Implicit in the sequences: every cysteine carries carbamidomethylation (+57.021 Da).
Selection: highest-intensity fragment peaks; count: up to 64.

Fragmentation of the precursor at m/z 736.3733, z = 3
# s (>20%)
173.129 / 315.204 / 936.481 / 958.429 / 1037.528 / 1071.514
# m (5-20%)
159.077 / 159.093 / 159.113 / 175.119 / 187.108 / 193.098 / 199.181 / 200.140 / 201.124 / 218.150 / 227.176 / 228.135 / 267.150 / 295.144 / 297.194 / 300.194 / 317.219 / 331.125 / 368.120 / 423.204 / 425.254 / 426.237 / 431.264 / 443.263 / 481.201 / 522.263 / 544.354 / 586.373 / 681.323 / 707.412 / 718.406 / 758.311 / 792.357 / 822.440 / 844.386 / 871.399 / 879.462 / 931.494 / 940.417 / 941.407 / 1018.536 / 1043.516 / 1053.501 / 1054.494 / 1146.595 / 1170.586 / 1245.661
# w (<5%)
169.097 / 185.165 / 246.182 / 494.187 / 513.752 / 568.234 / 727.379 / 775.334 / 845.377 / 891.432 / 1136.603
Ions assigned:
246.182 → y2
317.219 → y3
159.113 → y3²⁺
431.264 → y4
707.412 → y6
822.440 → y7
879.462 → y8
936.481 → y9
1037.528 → y10
1136.603 → y11
201.124 → b2
568.234 → b5
681.323 → b6
844.386 → b7
958.429 → b8
1071.514 → b9
1170.586 → b10
300.194 → y3-NH3
940.417 → b8-H2O
941.407 → b8-NH3
1053.501 → b9-H2O
1054.494 → b9-NH3
173.129 → a2
1043.516 → a9
159.077 → int TG
200.140 → int NL-CO
228.135 → int NL
331.125 → int TGGD
368.120 → int N(deam)DH
Candidates: {"SIN(deam)DHLYNLVTGGDYINAVK": 0.95}
PTMs: deamidation on N3
Formula: C98H151N25O33
Error: +3.4 ppm
Bond coverage: 14 of 19
Precursor neutral mass: 2206.098 Da

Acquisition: Source organism: Bombyx mori. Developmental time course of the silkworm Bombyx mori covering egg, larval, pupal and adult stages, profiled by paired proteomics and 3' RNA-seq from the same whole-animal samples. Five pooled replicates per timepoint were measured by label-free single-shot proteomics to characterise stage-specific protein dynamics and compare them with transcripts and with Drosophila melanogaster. Conditions of this sample: material: whole animal; time: pupa, day 3 post-pupation; stage: pupa. Cleavage enzyme: trypsin. Instrument: Orbitrap Exploris 480 (fragmentation by HCD).